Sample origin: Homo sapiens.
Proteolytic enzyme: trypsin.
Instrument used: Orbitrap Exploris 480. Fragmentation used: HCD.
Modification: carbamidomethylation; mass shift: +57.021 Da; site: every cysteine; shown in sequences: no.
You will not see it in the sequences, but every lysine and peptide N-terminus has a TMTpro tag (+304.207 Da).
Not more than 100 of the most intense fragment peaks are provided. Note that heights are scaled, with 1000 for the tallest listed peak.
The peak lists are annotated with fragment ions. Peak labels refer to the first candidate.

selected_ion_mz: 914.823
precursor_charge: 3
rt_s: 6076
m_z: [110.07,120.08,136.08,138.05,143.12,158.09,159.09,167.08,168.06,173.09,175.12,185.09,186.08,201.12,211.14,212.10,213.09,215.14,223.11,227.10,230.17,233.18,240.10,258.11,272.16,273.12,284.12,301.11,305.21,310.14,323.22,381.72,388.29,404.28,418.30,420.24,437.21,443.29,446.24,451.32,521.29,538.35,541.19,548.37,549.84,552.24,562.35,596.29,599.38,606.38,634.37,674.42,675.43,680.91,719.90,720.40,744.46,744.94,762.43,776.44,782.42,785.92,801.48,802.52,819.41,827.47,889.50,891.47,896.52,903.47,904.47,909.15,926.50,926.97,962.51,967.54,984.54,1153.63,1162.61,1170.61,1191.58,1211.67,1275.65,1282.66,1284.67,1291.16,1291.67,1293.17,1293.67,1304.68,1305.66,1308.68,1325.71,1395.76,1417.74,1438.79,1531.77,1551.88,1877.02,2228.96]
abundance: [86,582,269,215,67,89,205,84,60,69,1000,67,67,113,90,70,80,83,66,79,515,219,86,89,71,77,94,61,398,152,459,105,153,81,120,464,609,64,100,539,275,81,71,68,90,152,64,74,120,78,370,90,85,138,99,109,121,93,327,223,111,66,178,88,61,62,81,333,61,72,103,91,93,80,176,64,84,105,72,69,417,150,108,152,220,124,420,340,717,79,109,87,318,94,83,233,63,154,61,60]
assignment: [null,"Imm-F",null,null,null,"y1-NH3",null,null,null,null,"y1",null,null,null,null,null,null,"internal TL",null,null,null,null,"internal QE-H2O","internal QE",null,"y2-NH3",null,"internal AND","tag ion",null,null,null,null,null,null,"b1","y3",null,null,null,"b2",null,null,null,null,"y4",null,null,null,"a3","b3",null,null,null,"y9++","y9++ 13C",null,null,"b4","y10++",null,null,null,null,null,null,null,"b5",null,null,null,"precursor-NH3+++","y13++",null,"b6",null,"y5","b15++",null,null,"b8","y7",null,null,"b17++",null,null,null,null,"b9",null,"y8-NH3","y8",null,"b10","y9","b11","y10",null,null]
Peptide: DTLQEANDILNNLKDFDR [confident]
Theoretical neutral mass: 2741.4481 Da
Bonds covered: 14 of 17
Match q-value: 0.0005
From protein: Laminin subunit gamma-1 (LAMC1, P11047)
Observed mass: 2741.447 Da